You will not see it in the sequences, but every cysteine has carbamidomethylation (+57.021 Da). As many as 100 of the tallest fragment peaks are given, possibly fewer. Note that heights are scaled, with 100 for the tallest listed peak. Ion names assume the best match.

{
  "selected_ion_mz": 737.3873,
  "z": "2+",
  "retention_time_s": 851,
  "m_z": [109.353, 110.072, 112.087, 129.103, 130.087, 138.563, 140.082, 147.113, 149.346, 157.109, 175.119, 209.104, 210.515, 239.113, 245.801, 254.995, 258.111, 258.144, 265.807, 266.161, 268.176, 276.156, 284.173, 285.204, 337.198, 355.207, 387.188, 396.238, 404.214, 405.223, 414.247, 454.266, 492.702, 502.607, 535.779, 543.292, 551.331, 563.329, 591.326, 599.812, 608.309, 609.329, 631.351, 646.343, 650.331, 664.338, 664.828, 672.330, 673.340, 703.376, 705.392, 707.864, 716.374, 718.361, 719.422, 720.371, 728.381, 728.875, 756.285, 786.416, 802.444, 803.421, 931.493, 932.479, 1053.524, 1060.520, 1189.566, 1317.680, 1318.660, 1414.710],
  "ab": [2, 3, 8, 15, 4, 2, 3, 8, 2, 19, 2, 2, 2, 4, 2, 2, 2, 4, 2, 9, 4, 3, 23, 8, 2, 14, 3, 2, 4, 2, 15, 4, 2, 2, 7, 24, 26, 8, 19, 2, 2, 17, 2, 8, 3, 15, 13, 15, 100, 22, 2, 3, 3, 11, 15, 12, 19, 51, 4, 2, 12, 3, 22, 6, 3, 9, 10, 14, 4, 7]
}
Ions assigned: 147.113: y1 +K | 276.156: y2 +E | 404.214: y3 +Q | 646.343: y5 +LE | 802.444: y6 +R | 931.493: y7 +E | 1060.520: y8 +E | 1189.566: y9 +E | 1317.680: y10 +K | 285.204: b2 +RK | 414.247: b3 +E | 543.292: b4 +E | 672.330: b5 +E | 535.779: b8++ +RLE | 599.812: b9++ +Q | 664.338: b10++ +E | 129.103: y1-H2O | 130.087: y1-NH3 | 258.144: y2-H2O | 387.188: y3-NH3 | 650.331: y10-H2O++ | 268.176: b2-NH3 | 396.238: b3-H2O | 1053.524: b8-NH3 | 728.381: precursor-H2O++ | 728.875: precursor-NH3++ | 112.087: imm R-NH3
Potential peptides:
1. RKEEERLEQEK (confidence 0.99)
Chemical formula: C60H104N20O23; Error: +1.2 ppm; Backbone bonds with an ion: 9 of 10; Order not shown by the fragments: L7-E8

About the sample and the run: The material is from Homo sapiens. Cleavage enzyme: trypsin. Fragmentation used: HCD.